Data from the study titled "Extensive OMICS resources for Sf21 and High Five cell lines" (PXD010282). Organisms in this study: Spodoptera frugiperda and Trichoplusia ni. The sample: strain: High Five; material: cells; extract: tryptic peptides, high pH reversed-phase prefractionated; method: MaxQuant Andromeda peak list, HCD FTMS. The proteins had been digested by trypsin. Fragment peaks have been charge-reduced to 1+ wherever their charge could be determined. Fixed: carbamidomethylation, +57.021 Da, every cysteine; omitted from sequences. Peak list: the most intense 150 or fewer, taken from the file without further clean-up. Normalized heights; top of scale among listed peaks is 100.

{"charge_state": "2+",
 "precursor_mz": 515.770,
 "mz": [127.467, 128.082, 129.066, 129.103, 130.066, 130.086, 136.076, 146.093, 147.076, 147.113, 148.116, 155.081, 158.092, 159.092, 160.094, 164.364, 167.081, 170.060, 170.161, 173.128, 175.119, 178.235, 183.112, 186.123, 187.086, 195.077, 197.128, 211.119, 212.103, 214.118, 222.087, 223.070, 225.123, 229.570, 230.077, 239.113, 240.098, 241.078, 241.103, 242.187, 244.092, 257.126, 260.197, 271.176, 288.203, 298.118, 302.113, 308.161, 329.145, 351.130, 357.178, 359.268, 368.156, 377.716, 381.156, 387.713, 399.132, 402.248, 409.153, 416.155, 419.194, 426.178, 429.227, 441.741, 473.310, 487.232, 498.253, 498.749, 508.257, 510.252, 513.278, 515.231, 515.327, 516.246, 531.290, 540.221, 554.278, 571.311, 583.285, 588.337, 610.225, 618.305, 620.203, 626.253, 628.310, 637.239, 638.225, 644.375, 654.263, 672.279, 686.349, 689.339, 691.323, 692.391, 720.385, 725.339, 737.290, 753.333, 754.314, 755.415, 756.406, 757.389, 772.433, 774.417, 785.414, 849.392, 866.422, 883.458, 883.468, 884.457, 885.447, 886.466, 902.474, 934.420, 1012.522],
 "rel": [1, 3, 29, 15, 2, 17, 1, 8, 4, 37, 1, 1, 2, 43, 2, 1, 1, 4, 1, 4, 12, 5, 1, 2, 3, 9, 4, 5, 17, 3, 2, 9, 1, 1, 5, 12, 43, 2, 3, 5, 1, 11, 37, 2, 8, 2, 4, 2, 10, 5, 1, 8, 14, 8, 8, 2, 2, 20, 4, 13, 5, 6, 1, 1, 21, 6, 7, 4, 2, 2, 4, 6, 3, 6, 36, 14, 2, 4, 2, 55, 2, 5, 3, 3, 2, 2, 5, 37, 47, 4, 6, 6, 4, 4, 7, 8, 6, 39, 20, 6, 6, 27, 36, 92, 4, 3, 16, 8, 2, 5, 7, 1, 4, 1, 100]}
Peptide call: QQWDNVLK [confident]
Modifications: none
Chemical formula: C46H71N13O14
Calculated mass: 1029.5243 Da
Explained intensity: 53%
Source protein: S-adenosylmethionine decarboxylase proenzyme (LOC113503990, A0A7E5WP75)
Position in protein: 42-49
Taxon: Trichoplusia ni
Assigned peaks: 774.417 [y6] | 588.337 [y5] | 654.263 [b5-18] | 240.098 [b2-17] | 159.092 [imm(W)] | 753.333 [b6-18] | 260.197 [y2] | 147.113 [y1] | 757.389 [y6-17] | 473.310 [y4] | 754.314 [b6-17] | 130.086 [y1-17] | 866.422 [b7-18] | 129.103 [y1-18] | 540.221 [b4-18] | 416.155 [internal WDN] | 239.113 [b2-18] | 257.126 [b2] | 329.145 [internal DNV] | 359.268 [y3] | 885.447 [y7-17] | 426.178 [b3-17] | 756.406 [y6-18] | 230.077 [internal DN] | 242.187 [y2-18] | 302.113 [internal WD] | 902.474 [y7] | 571.311 [y5-17] | 672.279 [b5] | 214.118 [internal NV] | 241.103 [b2-17 M+1] | 387.713 [y6(2+)] | 186.123 [internal NV-28] | 160.094 [imm(W) M+1] | 148.116 [y1 M+1]